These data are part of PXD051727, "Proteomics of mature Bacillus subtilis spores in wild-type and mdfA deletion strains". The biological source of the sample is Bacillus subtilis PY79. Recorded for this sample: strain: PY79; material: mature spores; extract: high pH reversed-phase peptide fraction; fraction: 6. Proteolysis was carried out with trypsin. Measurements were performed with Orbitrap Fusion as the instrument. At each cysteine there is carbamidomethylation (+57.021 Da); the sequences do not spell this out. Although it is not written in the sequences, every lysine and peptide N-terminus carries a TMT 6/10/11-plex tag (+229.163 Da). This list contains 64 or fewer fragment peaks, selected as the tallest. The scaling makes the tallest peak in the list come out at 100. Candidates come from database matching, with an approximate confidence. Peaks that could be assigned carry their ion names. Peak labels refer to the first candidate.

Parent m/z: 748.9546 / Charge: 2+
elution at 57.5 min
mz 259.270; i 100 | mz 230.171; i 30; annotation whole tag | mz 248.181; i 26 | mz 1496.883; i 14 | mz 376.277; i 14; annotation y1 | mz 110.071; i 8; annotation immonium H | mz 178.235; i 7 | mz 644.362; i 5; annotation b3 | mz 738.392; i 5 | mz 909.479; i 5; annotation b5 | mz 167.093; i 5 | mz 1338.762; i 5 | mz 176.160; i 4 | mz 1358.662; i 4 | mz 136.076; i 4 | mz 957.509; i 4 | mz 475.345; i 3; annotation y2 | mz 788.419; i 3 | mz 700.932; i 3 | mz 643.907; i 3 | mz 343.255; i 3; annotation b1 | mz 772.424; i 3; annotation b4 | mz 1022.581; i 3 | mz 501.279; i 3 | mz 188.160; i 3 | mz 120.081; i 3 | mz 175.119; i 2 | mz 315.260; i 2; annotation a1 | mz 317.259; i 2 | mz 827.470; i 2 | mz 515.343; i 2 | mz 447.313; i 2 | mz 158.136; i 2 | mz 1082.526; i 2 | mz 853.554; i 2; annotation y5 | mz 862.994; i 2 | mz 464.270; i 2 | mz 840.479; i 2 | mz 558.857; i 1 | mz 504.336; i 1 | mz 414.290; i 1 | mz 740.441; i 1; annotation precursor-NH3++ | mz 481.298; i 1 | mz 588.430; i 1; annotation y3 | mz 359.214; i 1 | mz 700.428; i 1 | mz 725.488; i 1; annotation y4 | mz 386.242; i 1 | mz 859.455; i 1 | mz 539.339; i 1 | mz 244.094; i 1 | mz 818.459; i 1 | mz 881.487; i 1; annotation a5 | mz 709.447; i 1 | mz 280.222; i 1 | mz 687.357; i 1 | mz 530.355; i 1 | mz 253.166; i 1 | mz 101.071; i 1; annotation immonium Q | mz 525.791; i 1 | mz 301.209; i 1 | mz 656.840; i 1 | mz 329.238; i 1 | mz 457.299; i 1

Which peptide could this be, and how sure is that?
IWDQHIVK
Certainty: 0.99

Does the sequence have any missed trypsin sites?
No missed cleavages.

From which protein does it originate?
3-isopropylmalate dehydratase large subunit (leuC, P80858), residues 10 to 17.

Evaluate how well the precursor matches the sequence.
The expected m/z is 748.9531, making the error +2.0 ppm.

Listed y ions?
y1, y2, y3, y4 and y5.